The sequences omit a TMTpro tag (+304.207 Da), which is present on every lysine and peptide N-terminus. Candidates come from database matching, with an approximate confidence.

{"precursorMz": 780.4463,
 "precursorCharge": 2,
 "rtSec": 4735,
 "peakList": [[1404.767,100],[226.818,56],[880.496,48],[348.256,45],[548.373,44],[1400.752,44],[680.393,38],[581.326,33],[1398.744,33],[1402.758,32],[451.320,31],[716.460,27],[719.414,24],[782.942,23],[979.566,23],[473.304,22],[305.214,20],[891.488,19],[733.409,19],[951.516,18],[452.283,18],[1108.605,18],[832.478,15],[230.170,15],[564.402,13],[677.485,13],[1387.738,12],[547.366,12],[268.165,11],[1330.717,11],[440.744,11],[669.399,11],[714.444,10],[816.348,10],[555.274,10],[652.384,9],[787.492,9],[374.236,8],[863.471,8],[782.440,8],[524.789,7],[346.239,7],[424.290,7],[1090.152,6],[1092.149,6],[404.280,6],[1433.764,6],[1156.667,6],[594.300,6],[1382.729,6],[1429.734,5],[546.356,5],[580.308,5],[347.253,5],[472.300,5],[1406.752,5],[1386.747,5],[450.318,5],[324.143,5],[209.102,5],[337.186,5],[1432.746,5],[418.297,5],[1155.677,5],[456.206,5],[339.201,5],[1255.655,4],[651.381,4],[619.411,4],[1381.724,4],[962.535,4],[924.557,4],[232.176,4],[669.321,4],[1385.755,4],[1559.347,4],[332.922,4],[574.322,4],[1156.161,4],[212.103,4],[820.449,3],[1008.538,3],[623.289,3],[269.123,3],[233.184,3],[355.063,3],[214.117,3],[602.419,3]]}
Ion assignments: 269.123 internal PNG, 305.214 tag ion, 424.290 a1, 452.283 b1, 581.326 b2, 652.384 y6-NH3, 669.399 y6, 680.393 b3, 863.471 y8-NH3, 880.496 y8, 891.488 b5, 962.535 y9-NH3, 979.566 y9, 1108.605 y10, 1255.655 b9-NH3, 1385.755 b10, 1386.747 b10 iso1
Call: FEVPNPNGLLR 0.99
Elemental formula: C65[13C]7H115N17[15N]2O19 | Calculated monoisotopic mass: 1558.8792 Da | Precursor error: -0.7 ppm | Intensity explained: 24%

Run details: Proteins were digested with trypsin. Source instrument: Orbitrap Fusion Lumos.